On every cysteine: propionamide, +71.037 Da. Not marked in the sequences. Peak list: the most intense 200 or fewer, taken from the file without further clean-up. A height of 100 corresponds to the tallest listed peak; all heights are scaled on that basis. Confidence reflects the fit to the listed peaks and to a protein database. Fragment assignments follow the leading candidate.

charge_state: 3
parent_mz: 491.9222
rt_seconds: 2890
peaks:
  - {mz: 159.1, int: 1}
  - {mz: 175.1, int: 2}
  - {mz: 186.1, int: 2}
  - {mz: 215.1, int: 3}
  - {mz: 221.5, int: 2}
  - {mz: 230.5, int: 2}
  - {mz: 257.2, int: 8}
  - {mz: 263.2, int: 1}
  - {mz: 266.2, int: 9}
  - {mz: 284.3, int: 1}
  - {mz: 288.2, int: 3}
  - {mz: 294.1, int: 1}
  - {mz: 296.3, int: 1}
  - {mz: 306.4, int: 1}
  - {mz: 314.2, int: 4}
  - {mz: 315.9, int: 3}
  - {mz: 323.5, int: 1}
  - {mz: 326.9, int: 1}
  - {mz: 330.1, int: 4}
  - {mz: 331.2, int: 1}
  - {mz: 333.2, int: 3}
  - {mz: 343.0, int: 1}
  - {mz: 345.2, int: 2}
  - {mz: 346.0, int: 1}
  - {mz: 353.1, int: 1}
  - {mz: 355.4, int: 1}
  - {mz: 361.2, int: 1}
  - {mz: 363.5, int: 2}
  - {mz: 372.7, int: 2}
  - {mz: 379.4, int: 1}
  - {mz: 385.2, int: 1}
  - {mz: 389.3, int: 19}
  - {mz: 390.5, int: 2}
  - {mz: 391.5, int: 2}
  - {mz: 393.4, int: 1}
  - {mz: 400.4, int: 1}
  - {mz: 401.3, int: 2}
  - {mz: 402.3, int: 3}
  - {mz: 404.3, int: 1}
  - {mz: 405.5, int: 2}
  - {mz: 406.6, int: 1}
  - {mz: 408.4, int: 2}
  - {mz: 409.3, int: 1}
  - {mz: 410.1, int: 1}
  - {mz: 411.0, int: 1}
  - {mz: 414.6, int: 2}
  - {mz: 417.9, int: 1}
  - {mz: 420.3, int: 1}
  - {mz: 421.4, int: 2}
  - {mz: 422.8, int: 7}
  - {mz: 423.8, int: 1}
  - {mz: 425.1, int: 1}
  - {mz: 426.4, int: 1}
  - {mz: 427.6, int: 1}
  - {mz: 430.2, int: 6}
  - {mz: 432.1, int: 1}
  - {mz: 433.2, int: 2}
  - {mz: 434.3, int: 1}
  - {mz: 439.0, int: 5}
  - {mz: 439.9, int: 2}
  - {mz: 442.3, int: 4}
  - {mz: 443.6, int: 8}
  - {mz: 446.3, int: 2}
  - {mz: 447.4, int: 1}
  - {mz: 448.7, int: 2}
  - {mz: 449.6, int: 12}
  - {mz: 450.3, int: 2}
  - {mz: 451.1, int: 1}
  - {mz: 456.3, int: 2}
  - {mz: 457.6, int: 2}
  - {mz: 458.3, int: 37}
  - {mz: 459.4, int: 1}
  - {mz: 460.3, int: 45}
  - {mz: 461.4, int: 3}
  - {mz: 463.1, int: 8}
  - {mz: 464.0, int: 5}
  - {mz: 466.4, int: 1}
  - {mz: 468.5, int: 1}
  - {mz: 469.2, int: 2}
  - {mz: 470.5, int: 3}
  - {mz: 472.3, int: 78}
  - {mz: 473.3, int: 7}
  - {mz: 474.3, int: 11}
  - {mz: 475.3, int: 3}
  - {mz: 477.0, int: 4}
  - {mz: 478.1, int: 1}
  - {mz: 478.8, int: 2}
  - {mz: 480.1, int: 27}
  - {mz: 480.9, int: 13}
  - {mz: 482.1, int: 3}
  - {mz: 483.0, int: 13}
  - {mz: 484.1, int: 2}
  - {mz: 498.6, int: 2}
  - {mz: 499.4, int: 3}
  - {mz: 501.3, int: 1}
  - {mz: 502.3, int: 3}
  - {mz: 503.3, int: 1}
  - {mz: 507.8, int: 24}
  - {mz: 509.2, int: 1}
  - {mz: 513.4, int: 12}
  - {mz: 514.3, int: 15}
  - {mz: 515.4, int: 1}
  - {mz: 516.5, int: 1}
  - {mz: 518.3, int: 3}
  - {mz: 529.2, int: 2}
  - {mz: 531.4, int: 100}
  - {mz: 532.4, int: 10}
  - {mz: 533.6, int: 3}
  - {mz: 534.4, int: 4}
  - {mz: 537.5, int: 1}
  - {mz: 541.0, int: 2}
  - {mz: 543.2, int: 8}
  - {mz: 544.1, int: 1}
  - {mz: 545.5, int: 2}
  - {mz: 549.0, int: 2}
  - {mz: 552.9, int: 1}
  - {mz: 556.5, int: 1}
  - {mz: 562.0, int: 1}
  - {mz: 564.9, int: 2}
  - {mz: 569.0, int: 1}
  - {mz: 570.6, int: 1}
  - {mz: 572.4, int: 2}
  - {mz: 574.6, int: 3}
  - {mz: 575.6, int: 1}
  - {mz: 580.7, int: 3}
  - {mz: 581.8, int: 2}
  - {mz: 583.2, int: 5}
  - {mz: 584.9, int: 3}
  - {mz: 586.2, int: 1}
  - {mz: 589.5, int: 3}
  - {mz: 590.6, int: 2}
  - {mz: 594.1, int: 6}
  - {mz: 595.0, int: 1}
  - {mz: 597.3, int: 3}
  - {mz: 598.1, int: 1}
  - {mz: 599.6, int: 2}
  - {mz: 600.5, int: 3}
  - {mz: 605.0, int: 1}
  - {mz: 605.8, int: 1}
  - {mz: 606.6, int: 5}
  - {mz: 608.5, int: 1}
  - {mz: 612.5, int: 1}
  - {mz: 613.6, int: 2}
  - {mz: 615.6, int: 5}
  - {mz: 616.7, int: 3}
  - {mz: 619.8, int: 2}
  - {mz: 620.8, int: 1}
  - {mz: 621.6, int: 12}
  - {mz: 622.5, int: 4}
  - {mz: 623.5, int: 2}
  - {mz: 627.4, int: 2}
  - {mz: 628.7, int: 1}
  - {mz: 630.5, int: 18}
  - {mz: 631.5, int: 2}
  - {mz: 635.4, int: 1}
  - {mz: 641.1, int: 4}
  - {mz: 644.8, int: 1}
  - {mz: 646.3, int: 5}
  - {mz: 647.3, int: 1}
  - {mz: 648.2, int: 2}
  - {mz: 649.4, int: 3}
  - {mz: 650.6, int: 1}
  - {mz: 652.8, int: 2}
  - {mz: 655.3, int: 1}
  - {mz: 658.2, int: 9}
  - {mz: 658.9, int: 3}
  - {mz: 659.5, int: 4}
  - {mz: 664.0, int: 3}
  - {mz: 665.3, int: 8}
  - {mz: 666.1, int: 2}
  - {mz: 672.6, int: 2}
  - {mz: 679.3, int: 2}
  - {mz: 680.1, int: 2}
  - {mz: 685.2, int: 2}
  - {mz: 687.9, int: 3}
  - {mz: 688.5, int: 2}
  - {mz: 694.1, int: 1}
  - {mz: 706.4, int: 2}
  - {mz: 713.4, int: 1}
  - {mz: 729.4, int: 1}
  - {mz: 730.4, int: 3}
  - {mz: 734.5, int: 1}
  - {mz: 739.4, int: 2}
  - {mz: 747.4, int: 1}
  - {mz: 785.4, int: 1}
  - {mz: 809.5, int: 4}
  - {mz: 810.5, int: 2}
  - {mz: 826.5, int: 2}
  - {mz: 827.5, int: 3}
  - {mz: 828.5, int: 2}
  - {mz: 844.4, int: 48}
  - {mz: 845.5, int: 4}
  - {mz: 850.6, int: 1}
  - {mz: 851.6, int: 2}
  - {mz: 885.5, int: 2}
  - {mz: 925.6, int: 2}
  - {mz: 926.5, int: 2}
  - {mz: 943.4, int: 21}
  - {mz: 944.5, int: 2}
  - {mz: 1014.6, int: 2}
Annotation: 175.1 [y1] | 215.1 [b2] | 266.2 [y5(2+)] | 288.2 [y2] | 389.3 [y3] | 390.5 [y3 isotope] | 401.3 [b4] | 442.3 [y4-H2O] | 460.3 [y4] | 461.4 [y4 isotope] | 472.3 [b9(2+)] | 480.9 [y9(2+)] | 507.8 [b10(2+)] | 513.4 [y5-H2O] | 514.3 [b5] | 515.4 [b5 isotope] | 531.4 [y5] | 532.4 [y5 isotope] | 543.2 [b11(2+)] | 597.3 [b6-H2O] | 598.1 [b6-H2O isotope] | 621.6 [y12-H2O(2+)] | 630.5 [y6 or y12(2+)] | 687.9 [y13(2+)] | 730.4 [b7] | 844.4 [b8] | 845.5 [b8 isotope] | 943.4 [b9] | 944.5 [b9 isotope]
Potential peptides:
1. VDADLTDNVAATIR | 99%
Calculated monoisotopic mass: 1472.7471 Da; Matched intensity: 50%; Backbone bonds with an ion: 11 of 13; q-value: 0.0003; Observed mass: 1472.745 Da; Order not shown by the fragments: A3-D4, T6-D7

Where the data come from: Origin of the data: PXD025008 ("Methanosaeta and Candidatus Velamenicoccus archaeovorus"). The sample: run type: fraction series; organism: Methanosaeta and Candidatus Velamenicoccus archaeovorus (enrichment culture); material: cells; medium: methanogenic medium with limonene as carbon source; extract: 10 000 S pellet (10kS cells); fraction: gel slice 10. Enzyme used for proteolysis: trypsin. Data were collected with CID fragmentation on LTQ Orbitrap Velos. Expect fragment mass errors of up to 0.5 m/z.